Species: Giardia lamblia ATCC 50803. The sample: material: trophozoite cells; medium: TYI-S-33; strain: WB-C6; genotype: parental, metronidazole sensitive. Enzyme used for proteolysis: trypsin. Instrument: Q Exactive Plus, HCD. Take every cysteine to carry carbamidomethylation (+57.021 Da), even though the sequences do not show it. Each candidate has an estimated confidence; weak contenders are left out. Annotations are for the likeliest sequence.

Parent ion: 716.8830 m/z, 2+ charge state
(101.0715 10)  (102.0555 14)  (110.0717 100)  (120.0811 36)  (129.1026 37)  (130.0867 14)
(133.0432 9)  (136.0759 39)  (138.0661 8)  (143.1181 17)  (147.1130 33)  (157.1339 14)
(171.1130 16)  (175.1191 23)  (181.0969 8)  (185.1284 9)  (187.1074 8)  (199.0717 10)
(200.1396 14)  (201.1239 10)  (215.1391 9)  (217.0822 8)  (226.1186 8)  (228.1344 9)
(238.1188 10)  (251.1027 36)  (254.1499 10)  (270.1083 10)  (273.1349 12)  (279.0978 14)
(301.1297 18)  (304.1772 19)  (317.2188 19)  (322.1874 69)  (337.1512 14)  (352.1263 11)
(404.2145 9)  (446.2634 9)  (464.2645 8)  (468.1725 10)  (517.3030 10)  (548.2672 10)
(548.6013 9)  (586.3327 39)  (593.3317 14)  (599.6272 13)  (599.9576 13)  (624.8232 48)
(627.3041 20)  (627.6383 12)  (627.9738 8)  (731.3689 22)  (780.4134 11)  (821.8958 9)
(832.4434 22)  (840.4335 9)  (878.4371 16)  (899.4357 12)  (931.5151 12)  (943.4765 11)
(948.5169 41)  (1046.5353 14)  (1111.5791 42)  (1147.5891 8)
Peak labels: y1 147.11, y3 317.22, y4 446.26, y5 593.33, y9 948.52, y10 1111.58, y11++ 624.82, b2 185.13, b3 322.19, b8 840.43, y1-H2O 129.10, y1-NH3 130.09, b3-H2O 304.18, a2 157.13, int. AV-CO 143.12, int. AV 171.11, int. HY-CO 273.13, int. HY 301.13, imm(Q) 101.07, imm(E) 102.06, imm(H) 110.07, imm(F) 120.08, imm(Y) 136.08
Peptide call: ALHYGQAVFEGLK (high)
Modifications: none | Elemental formula: C67H101N17O18 | Matched intensity: 55% | Species: Giardia intestinalis | Neutral mass: 1431.751 Da | Cleavage: one end was not made by the enzyme | Order taken from the database: A1-L2, G5-V8, G11-L12